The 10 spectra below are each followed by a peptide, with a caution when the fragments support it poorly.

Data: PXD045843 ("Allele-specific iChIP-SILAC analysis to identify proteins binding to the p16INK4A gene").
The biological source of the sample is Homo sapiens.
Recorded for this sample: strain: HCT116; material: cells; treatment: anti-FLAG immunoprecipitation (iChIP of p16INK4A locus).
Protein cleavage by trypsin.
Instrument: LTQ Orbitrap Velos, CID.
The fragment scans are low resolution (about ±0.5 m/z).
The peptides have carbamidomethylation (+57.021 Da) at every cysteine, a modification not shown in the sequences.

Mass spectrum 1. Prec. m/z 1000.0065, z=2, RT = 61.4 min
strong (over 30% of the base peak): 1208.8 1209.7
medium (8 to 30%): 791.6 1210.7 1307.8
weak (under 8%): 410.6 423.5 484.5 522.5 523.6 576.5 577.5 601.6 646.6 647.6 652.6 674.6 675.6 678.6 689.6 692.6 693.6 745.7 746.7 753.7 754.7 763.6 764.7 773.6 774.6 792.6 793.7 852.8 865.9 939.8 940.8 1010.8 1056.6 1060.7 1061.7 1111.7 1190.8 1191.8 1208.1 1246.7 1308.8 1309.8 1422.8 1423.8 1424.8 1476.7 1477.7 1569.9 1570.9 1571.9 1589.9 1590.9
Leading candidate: LGVCFDVPTASVTEIQEK(+6) [99%]
Matched intensity: 82% | Source protein: Nucleolar RNA helicase 2 (DDX21, Q9NR30)
Fragment ions: y4 (523.6) | b6-H2O (674.6) | b6-H2O 13C (675.6) | b6 (692.6) | b6 13C (693.6) | y6 (753.7) | y6 13C (754.7) | a7 (763.6) | b7-H2O (773.6) | b7-H2O 13C (774.6) | b7 (791.6) | b7 13C (792.6) | y7 (852.8) | y15++ (865.9) | y8 (939.8) | y8 13C (940.8) | y9 (1010.8) | b10 (1060.7) | b10 13C (1061.7) | y10 (1111.7) | y11-H2O (1190.8) | y11 (1208.8) | y11 13C (1209.7) | y12 (1307.8) | y12 13C (1308.8) | y13 (1422.8) | y13 13C (1423.8) | y14 (1569.9) | y14 13C (1570.9)

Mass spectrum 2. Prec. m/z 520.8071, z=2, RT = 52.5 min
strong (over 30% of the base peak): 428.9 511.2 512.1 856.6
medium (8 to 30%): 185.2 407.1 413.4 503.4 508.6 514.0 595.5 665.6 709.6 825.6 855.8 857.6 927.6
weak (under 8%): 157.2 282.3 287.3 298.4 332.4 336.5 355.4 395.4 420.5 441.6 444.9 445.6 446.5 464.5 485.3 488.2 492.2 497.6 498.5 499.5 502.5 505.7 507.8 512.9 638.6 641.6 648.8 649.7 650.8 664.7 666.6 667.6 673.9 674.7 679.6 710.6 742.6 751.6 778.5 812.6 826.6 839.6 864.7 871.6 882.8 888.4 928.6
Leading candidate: LAFNSLLEK(+6) [99%]
Matched intensity: 53% | Source protein: Pre-mRNA-processing factor 40 homolog A (PRPF40A, O75400)
Fragment ions: a2 (157.2) | b2 (185.2) | y2 (282.3) | b3 (332.4) | y3 (395.4) | y7++ (428.9) | b4 (446.5) | y4 (508.6) | prec-H2O++ (512.1) | y5 (595.5) | y6 (709.6) | y6 13C (710.6) | b7-NH3 (742.6) | y7-NH3 (839.6) | y7 (856.6) | y7 13C (857.6) | b8-NH3 (871.6) | y8 (927.6) | y8 13C (928.6)

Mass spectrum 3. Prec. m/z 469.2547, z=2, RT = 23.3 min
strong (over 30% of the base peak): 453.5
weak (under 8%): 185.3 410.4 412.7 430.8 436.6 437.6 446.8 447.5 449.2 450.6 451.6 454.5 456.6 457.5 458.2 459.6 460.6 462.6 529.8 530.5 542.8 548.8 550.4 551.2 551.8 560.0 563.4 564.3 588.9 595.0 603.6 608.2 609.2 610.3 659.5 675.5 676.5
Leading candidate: none found

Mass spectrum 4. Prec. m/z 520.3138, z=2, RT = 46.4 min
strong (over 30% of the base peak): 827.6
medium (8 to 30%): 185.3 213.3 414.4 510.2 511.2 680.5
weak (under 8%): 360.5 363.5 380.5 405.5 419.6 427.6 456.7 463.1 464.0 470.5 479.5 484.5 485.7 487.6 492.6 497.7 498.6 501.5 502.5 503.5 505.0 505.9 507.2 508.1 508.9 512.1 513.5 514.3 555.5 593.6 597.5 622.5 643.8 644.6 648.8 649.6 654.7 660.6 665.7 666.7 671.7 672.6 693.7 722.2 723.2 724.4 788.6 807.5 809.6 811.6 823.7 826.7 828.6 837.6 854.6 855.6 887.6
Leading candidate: LVFSNVNLK(+6) [99%]
Matched intensity: 55% | Source protein: DNA damage-binding protein 1 (DDB1, Q16531)
Fragment ions: a2 (185.3) | b2 (213.3) | b3 (360.5) | y3 (380.5) | y7++ (414.4) | y4 (479.5) | prec-H2O++ (511.2) | y5 (593.6) | y6 (680.5) | y7-H2O (809.6) | y7 (827.6) | y7 13C (828.6) | b8 (887.6)

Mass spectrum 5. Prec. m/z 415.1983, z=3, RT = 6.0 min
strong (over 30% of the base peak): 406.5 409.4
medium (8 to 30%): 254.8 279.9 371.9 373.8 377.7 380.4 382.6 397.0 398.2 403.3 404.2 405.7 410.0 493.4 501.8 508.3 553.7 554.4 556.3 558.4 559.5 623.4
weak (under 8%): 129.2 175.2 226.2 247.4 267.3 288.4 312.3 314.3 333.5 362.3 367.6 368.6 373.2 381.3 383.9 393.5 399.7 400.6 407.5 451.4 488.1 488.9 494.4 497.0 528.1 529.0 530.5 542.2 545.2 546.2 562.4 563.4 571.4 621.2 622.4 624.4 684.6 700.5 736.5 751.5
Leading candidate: HNQLQDGHER(+10) [99%]
Matched intensity: 36% | Source protein: SWI/SNF-related matrix-associated actin-dependent regulator of chromatin subfamily D member 2 (SMARCD2, Q92925)
Fragment ions: y4++ (254.8) | y5++ (312.3) | y2 (314.3) | b3-H2O (362.3) | b3 (380.4) | b3 13C (381.3) | prec-H2O+++ (409.4) | y3 (451.4) | b4 (493.4) | b4 13C (494.4) | y8++ (497.0) | y4 (508.3) | b9++ (530.5) | y9++ (553.7) | y5 (623.4) | y5 13C (624.4) | b6 (736.5) | y6 (751.5)

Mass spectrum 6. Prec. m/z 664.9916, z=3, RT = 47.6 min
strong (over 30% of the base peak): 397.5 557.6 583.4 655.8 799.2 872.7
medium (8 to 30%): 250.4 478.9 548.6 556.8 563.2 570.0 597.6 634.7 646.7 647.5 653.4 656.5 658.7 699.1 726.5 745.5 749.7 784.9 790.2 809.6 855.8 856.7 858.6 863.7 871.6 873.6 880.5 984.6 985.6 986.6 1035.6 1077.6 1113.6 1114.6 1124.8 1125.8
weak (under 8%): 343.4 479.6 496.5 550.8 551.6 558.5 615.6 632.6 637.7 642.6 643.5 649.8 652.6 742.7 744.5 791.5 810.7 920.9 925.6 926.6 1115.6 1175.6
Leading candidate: SDK(+6)TEEIAEEEETVFPK(+6) [99%]
Matched intensity: 44% | Source protein: Nucleolar RNA helicase 2 (DDX21, Q9NR30)
Fragment ions: y2 (250.4) | y3 (397.5) | y4-NH3 (479.6) | y4 (496.5) | y9-H2O++ (548.6) | y9++ (557.6) | b10++ (570.0) | y5 (597.6) | b11++ (634.7) | y11++ (649.8) | b12++ (699.1) | y6 (726.5) | b13++ (749.7) | b14-H2O++ (790.2) | b7-H2O (791.5) | b14++ (799.2) | b7 (809.6) | y7 (855.8) | b15++ (872.7) | b8 (880.5) | y8 (984.6) | y9 (1113.6) | y9 13C (1114.6)

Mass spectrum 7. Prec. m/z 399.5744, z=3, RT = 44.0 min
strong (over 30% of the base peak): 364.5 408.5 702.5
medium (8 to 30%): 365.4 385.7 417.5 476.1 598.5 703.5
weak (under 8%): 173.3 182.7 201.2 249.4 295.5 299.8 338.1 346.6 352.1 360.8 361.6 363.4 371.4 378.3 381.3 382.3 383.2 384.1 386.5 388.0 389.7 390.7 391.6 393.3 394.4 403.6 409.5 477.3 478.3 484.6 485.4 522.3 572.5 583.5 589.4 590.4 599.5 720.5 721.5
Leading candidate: ELHINLIPNK(+6) [95%]
Matched intensity: 68%
Fragment ions: y3++ (182.7) | y3 (364.5) | y3 13C (365.4) | b7-H2O++ (408.5) | b7++ (417.5) | b5-H2O (589.4) | b6-H2O (702.5) | b6-H2O 13C (703.5) | b6 (720.5) | b6 13C (721.5)

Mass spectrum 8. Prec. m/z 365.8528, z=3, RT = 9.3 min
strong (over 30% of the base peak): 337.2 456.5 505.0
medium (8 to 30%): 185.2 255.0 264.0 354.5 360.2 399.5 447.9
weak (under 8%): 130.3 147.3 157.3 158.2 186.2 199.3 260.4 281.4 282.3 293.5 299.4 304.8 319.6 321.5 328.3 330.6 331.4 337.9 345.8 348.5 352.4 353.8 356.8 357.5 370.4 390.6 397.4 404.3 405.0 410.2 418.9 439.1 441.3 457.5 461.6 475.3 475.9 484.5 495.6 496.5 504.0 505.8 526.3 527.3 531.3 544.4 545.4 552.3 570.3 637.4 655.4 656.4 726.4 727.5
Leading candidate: MR(+10)EVEQQR(+10) [85%] or another sequence or form [15%]
Matched intensity: 35% | Source protein: Protein bassoon (BSN, Q9UPA5)
Fragment ions: y1 (185.2) | b4-H2O++ (255.0) | b4++ (264.0) | prec-H2O+++ (360.2) | y6++ or a3 (399.5) | y3 (441.3) | b7++ (456.5) | b4 (526.3) | b4 13C (527.3) | y4 (570.3) | b5 (655.4) | b5 13C (656.4)

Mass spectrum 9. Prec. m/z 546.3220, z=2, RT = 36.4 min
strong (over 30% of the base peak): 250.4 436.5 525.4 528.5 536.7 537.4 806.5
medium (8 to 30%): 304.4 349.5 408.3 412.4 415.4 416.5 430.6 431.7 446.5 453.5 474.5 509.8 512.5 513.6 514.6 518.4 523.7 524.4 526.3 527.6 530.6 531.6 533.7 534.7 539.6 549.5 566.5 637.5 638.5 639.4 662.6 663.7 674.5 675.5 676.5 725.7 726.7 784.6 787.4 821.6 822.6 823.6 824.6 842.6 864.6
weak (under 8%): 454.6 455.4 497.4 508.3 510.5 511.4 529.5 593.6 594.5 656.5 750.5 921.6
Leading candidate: EATQILSVPK(+6) [99%]
Matched intensity: 24% | Source protein: Lamina-associated polypeptide 2, isoform alpha (TMPO, P42166)
Fragment ions: y2 (250.4) | y3 (349.5) | b4-H2O (412.4) | y4 (436.5) | y8++ (446.5) | b5-H2O (525.4) | b5-H2O 13C (526.3) | y5 (549.5) | b6-H2O (638.5) | b6 (656.5) | y6 (662.6) | b8-H2O (824.6) | b8 (842.6) | b9-H2O (921.6)

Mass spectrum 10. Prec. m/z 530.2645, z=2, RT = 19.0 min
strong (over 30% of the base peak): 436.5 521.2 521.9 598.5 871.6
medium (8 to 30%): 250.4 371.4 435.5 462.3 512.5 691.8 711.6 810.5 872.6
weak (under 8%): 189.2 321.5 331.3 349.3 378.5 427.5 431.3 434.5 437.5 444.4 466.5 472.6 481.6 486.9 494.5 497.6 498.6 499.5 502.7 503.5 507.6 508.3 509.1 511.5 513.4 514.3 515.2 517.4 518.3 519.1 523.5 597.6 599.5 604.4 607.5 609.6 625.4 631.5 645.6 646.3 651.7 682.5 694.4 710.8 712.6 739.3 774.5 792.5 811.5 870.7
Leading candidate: STCIYGGAPK(+6) [99%]
Matched intensity: 66%
Fragment ions: b2 (189.2) | y2 (250.4) | y3 (321.5) | b3 (349.3) | y4 (378.5) | y5 (435.5) | y8++ (436.5) | b4-H2O (444.4) | b4 (462.3) | prec-H2O++ (521.2) | y6 (598.5) | y6 13C (599.5) | b5 (625.4) | b6 (682.5) | y7 (711.6) | y7 13C (712.6) | b8-H2O (792.5) | b8 (810.5) | b8 13C (811.5) | y8 (871.6) | y8 13C (872.6)